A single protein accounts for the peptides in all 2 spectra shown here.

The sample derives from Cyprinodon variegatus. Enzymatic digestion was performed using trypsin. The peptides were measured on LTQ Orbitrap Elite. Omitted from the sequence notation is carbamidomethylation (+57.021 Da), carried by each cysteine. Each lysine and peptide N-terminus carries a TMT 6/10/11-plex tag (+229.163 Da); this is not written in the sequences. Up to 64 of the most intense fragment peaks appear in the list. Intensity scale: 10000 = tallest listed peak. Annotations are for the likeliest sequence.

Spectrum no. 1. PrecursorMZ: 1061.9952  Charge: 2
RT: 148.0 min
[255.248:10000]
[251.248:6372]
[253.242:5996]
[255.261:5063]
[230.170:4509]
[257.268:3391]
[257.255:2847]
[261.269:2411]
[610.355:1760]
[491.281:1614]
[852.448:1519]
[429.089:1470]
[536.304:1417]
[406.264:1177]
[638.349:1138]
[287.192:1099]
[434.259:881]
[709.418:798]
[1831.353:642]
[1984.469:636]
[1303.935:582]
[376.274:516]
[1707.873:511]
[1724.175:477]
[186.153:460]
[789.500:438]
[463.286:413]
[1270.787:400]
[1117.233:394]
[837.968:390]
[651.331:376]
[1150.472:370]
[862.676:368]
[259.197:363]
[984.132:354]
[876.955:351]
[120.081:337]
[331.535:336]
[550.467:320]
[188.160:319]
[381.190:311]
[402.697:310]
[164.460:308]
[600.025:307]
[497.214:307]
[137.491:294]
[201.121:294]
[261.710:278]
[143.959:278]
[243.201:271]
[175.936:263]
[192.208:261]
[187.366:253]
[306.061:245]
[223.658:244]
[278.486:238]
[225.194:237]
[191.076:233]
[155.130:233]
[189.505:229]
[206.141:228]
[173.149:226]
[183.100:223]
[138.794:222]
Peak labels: cleaved tag = 230.170 | a(4) = 610.355 | b(3) = 491.281 | b(6) = 852.448 | y(2) = 536.304 | a(2) = 406.264 | b(4) = 638.349 | b(1) = 287.192 | b(2) = 434.259 | y(1) = 376.274 | a(3) = 463.286 | y(3) = 651.331 | a(1) = 259.197 | immonium F = 120.081
Top candidate: GFGFVDFDNEDDCK [very high, 99%]

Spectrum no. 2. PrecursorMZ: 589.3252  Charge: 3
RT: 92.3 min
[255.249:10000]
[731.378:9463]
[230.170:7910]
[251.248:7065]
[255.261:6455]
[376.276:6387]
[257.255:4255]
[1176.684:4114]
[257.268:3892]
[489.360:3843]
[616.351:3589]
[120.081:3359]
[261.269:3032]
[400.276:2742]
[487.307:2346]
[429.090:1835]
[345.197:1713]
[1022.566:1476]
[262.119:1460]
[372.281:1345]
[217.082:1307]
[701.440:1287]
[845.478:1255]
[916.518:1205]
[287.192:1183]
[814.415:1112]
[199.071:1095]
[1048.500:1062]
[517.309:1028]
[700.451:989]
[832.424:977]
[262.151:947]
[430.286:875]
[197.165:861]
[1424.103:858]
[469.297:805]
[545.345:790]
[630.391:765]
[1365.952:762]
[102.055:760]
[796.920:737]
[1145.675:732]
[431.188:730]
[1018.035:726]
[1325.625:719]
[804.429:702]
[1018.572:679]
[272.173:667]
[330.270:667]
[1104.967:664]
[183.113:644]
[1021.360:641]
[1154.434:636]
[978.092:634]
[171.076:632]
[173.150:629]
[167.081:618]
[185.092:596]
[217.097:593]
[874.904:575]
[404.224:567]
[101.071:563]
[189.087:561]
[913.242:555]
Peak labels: b(5) = 731.378 | cleaved tag = 230.170 | y(1) = 376.276 | y(2) = 489.360 | b(4) = 616.351 | b(2) = 400.276 | b(3) = 487.307 | a(2) = 372.281 | y(4)-NH3 = 701.440 | b(1) = 287.192 | b(6)-H2O = 814.415 | b(8) = 1048.500 | y(4)-H2O = 700.451 | b(6) = 832.424 | b(3)-H2O = 469.297 | immonium E = 102.055 | a(6) = 804.429 | y(7)-NH3 = 1018.572 | immonium Q = 101.071
Top candidate: GLSEDTTDQTLK [very high, 99%]

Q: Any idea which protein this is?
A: Nucleolin (A0A3Q2CX89).

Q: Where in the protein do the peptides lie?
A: GLSEDTTDQTLK (545-556), GFGFVDFDNEDDCK (578-591).

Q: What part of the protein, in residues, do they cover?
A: Coverage 4% (26/685 residues).